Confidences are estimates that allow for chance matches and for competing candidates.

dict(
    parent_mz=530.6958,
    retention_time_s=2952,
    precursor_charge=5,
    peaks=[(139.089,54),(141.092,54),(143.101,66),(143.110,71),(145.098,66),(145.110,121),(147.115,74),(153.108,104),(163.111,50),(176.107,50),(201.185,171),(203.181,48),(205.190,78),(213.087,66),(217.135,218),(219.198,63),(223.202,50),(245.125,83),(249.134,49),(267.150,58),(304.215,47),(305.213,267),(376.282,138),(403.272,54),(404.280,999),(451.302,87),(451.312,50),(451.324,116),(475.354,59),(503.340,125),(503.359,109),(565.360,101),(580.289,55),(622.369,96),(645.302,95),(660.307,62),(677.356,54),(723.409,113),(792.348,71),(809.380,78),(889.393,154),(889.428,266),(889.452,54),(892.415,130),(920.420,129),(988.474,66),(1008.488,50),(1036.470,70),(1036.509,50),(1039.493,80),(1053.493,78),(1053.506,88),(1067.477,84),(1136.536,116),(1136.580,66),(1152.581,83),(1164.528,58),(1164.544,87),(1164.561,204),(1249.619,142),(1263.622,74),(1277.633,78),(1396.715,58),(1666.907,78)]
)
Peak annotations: intact tag = 305.213; a1 = 376.282; b1 = 404.280; y1 = 451.324; a2 = 475.354; b2 = 503.359; y2 = 565.360; b11 = 1666.907
Sequence: (itraq8)-VVPFFERPDFQLFTGNK(itraq8)
Estimated confidence: 90%
Modifications: an iTRAQ 8-plex tag on the N-terminus and an iTRAQ 8-plex tag on K17; Molecular formula: C112[13C]14H189N29[15N]2O31; Monoisotopic mass: 2648.4576 Da; Bonds covered: 5 of 16; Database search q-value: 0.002; Protein's organism: Felis catus

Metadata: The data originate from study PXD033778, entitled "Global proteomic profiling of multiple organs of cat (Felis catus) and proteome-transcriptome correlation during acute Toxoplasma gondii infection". The biological material was derived from Felis catus. Conditions of this sample: time: 7 days post-infection. Digestion enzyme: trypsin. Data were collected on TripleTOF 5600.